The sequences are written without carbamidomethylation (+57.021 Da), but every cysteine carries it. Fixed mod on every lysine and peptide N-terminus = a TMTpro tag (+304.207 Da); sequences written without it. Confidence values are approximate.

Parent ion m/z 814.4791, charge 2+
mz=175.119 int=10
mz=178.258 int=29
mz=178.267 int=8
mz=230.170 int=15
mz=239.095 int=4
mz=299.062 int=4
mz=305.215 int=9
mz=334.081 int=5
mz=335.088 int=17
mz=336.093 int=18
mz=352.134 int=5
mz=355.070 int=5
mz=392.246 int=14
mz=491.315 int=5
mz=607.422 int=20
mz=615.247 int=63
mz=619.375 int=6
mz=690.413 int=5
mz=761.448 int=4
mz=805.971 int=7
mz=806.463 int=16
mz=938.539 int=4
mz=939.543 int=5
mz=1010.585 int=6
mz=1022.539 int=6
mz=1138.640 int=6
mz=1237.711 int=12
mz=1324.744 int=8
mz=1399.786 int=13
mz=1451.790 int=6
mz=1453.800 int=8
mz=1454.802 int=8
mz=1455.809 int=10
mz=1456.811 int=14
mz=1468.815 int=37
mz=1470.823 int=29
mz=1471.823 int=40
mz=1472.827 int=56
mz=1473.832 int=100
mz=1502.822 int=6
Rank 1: SVQAAMEKR
Conf.: good
Chemical formula: C57[13C]14H124N16[15N]4O20S; Theoretical neutral mass: 1626.9373 Da; Mass error: +3.9 ppm; Share of listed intensity explained: 14%; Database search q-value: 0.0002; Protein match: Delta(3,5)-Delta(2,4)-dienoyl-CoA isomerase, mitochondrial (Ech1, O35459); Organism: Mus musculus; Stretches of unproven order: M6-E7
Fragment ions:
y1	175.119
intact tag	305.215
b1	392.246
b2	491.315
y2	607.422
b3	619.375
b4	690.413
b5	761.448
precursor-NH3++	805.971
y5	938.539
y5 M+1	939.543

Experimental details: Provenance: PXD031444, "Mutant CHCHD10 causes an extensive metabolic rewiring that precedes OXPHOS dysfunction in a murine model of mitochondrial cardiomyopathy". Sampled organism(s): Mus musculus. Sample conditions: material: heart. Enzyme used for proteolysis: trypsin. Precursors were fragmented using HCD; instrument: Orbitrap Fusion Lumos.